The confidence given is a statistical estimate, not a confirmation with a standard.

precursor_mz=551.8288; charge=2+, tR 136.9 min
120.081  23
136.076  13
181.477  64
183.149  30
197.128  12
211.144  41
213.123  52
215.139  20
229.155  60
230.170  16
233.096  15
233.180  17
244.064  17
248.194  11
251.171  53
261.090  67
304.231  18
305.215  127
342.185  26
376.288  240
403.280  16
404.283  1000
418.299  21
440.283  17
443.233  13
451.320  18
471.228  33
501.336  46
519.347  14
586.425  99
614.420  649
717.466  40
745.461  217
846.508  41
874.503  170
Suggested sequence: [TMTpro]-VPIMELP
Probability correct: 0.45
Other contenders: [TMTpro]-VPLMELP 0.45
Ion assignments under the best match: 229.155 y2 +LP, 404.283 b1 +[TMTpro]-V, 501.336 b2 +P, 614.420 b3 +I, 745.461 b4 +M, 874.503 b5 +E, 211.144 y2-H2O, 471.228 y4-H2O, 376.288 a1, 586.425 a3, 717.466 a4, 846.508 a5, 233.096 int. ME-CO, 261.090 int. ME, 342.185 int. PIM, 305.215 intact tag

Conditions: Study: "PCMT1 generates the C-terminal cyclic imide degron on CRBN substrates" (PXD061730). The study covers Homo sapiens and Mus musculus. Proteins were digested with trypsin. Spectra were acquired by HCD fragmentation; the instrument was Orbitrap Eclipse.